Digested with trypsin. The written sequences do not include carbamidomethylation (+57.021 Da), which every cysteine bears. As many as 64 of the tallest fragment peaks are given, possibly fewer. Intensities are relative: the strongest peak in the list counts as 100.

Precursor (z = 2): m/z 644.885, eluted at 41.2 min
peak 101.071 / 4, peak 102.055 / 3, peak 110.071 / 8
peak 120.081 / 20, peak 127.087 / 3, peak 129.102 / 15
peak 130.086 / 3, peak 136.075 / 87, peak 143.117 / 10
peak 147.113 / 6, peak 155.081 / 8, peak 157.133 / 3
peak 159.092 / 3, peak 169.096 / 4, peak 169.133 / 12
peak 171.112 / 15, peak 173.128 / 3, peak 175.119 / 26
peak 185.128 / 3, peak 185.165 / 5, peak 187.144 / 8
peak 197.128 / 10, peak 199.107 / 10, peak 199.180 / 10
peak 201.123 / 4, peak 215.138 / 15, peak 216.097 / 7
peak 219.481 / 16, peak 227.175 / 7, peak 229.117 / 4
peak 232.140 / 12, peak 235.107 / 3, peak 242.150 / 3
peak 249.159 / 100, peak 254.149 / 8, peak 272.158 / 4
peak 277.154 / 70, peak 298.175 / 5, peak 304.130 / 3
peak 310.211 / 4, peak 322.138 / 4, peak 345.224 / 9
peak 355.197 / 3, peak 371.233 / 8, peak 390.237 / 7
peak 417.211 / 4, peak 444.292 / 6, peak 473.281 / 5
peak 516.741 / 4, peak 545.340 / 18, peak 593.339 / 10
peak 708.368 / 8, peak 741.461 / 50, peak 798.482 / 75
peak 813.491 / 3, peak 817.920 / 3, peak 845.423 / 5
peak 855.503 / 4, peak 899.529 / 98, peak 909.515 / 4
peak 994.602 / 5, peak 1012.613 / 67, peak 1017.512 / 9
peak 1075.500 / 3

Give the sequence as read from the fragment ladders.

The precursor's neutral mass is 1287.755 Da, given m/z 644.885 and charge 2+.

y series (read from the C-terminus; start 19.018, water plus a proton):
y1 175.119: +156.101 = R
y2 232.140: +57.021 = G
y3 345.224: +113.084 = L/I
y4 444.292: +99.068 = V
y5 545.340: +101.048 = T
y7 741.461: +196.121 = possibly P + V (order not shown)
y8 798.482: +57.021 = G
y9 899.529: +101.047 = T
y10 1012.613: +113.084 = L/I
From the final y ion to the full peptide (MH+): 276.15 = possibly L/I + Y (order not shown)

b ions: N-terminus first, starting mass one proton (1.007):
b2 277.154: +276.147 = possibly L/I + Y (order not shown)
b3 390.237: +113.083 = L/I

What the steps support is {276.147}LTG{196.121}TVLGR; they leave the rest open. L is written for L/I.

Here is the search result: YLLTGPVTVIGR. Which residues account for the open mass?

276.147: YL, 276.147 by calculation
196.121: PV, 196.121 by calculation
Calculated mass 1287.755 Da; observed 1287.755 Da.

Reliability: 99%
Annotation: {"int. GP-28": 127.087, "imm(Y)": 136.075, "int. IG-28": 143.117, "int. GP": 155.081, "int. PV-28": 169.133, "int. IG": 171.112, "int. VT-28": 173.128, "y1": 175.119, "int. LT-28": 187.144, "int. PV": 197.128, "int. LL-28": 199.180, "int. VT": 201.123, "int. LT": 215.138, "int. LL": 227.175, "y2": 232.140, "a2": 249.159, "int. GPV": 254.149, "int. LTG": 272.158, "b2": 277.154, "int. PVT": 298.175, "y3": 345.224, "int. TGPV": 355.197, "y7^2+": 371.233, "b3": 390.237, "y4": 444.292, "y5": 545.340, "y7": 741.461, "y8": 798.482, "y9": 899.529, "y10-18": 994.602, "y10": 1012.613}